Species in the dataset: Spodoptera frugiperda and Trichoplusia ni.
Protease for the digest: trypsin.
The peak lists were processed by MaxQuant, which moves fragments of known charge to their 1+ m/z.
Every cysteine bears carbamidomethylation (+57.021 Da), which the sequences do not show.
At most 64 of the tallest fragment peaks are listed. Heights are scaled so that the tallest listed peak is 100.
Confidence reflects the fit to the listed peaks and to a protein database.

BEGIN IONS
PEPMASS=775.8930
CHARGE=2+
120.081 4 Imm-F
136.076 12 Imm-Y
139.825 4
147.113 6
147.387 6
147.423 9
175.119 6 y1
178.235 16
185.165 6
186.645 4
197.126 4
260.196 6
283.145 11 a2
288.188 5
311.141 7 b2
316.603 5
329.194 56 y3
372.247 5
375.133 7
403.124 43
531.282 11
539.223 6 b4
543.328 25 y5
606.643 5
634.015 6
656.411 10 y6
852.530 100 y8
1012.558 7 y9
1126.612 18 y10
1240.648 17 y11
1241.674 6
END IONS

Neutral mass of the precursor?
In daltons, 1549.771, from (m/z − 1.00728) × 2.

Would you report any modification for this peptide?
No, none to report.

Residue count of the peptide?
The peptide is 13 residues long.

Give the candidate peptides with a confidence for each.
YFNNCPVITIPGR (very strong)